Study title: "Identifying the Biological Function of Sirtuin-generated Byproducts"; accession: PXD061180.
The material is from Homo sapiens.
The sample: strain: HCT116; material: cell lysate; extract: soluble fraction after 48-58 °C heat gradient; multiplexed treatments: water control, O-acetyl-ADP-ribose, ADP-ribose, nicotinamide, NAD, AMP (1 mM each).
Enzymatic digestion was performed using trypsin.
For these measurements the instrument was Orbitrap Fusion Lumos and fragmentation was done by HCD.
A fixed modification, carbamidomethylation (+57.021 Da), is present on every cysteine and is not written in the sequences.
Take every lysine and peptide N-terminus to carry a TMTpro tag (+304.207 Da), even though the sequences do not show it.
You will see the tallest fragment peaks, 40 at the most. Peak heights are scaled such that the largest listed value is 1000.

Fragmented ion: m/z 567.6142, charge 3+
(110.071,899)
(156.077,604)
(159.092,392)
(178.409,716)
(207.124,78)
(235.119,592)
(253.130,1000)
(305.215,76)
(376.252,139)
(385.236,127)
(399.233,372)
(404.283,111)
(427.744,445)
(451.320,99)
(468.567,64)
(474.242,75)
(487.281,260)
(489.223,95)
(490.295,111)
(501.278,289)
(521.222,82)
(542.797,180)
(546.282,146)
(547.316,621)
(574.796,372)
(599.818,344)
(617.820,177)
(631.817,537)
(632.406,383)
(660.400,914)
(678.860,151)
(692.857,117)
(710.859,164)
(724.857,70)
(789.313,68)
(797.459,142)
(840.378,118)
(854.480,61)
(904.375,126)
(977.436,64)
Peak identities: 156.077 [y1 +H] | 253.130 [y2 +P] | 904.375 [y7] | 521.222 [y8++ +H] | 376.252 [b1 +A] | 490.295 [b2 +N] | 547.316 [b3 +G] | 660.400 [b4 +L] | 797.459 [b5 +H] | 399.233 [b5++] | 854.480 [b6 +G] | 427.744 [b6++] | 501.278 [b7++ +F] | 574.796 [b8++ +M(ox)] | 631.817 [b9++ +N] | 724.857 [b10++ +W] | 235.119 [y2-H2O] | 840.378 [y7-CH4SO] | 977.436 [y8-CH4SO] | 489.223 [y8-CH4SO++] | 632.406 [a4] | 546.282 [precursor-CH4SO+++] | 110.071 [imm H] | 159.092 [imm W] | 305.215 [tag ion]
Possible identities:
  ANGLHGFM(ox)NWPH (99%)
Calculated monoisotopic mass: 1699.8214 Da; Explained intensity: 76%; Cleavages seen: 11 of 11; Protein's organism: Homo sapiens; Measured neutral mass: 1699.821 Da; Cleavage: one end was not made by the enzyme; Order not shown by the fragments: none